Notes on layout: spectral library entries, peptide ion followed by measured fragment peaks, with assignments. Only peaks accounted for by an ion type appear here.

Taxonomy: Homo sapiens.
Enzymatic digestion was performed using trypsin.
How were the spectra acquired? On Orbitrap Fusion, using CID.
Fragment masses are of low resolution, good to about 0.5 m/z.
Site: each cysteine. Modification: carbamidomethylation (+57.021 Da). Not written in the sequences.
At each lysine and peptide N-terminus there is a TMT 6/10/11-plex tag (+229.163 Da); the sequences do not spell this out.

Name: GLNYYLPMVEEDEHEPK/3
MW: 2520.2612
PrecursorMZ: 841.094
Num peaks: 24
370.14 13 y4^2+
376.22 21 y1
434.73 17 y5^2+
473.28 100 y2
474.38 14 y2 isotope
584.35 27 y3-H2O
602.26 25 y3
677.36 19 b4
739.46 23 y4
784.86 26 y11^2+
835.16 19 p-H2O^3+
868.46 12 y5
953.44 50 b6
954.60 21 b6 isotope
960.64 40 b14^2+
983.33 12 y6
1015.97 12 b15-H2O^2+
1025.13 93 b15^2+
1280.56 14 b9
1409.69 12 b10
1568.77 15 y11
1653.70 21 b12
1782.78 16 b13
1783.80 14 b13 isotope
Reliability: 0.99

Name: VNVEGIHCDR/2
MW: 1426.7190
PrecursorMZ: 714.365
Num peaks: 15
329.33 35 b1
443.17 36 b2
450.26 31 y3
587.16 40 y4
627.47 40 b9^2+
671.35 74 b4
705.42 93 p-H2O^2+
757.27 62 y6
758.38 37 y6 isotope
813.53 33 a6
841.36 50 b6
886.16 59 y7
978.48 43 b7
1099.48 69 y9
1253.52 100 b9
Reliability: 0.99